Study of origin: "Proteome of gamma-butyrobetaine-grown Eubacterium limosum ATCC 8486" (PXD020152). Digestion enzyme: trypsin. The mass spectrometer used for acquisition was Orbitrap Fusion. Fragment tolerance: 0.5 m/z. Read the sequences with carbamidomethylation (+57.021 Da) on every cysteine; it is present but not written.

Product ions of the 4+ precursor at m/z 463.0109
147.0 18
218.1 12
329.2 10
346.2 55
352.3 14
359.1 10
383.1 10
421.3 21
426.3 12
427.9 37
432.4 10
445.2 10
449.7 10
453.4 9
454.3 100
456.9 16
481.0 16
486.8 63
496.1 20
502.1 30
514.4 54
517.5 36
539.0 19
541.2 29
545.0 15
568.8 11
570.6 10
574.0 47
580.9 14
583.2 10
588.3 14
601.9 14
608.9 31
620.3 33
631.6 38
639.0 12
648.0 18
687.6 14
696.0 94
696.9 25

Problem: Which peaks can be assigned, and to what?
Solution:
147.0	y1
218.1	y2
329.2	y3-NH3
346.2	y3
352.3	y6^2+
383.1	b10^3+
426.3	b4
432.4	y11^3+
502.1	b13^3+
517.5	b9^2+
574.0	b10^2+
588.3	y5
631.6	b11^2+
648.0	y11^2+
696.0	b12^2+

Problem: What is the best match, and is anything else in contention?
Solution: KLLAENQHVLDELQAK, secure

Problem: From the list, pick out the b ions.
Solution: b4, b9, b10, b11, b12 and b13.

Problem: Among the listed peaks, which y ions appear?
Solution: y1, y2, y3, y5, y6 and y11.